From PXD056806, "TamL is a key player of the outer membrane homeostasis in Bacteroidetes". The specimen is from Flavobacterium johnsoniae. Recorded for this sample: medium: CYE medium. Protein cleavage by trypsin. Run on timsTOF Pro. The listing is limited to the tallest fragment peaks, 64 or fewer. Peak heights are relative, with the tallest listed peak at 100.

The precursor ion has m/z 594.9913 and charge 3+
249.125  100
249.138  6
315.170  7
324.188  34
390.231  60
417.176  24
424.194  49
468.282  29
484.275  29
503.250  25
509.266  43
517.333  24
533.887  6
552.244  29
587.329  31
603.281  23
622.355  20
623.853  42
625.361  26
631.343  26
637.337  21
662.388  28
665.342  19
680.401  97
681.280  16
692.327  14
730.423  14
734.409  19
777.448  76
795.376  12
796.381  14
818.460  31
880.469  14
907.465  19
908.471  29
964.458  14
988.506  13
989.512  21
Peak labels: 249.13 a2, 424.19 b3, 503.25 internal-PYIE, 517.33 y4, 623.85 y11++, 637.34 a6, 662.39 y5-H2O, 665.34 b6, 680.40 y5, 777.45 y6, 818.46 y14++, 907.47 b8, 988.51 b9-H2O
Rank 1: FEFIGAELVPYIEKK
Estimated confidence: 99%
Formula: C87H131N17O23 | Precursor error: -4.7 ppm | Bonds covered: 8 of 14 | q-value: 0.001 | Source protein: Alpha/beta hydrolase (SAMN05444388_10819, A0A1M5R5F9) | Protein's organism: Flavobacterium johnsoniae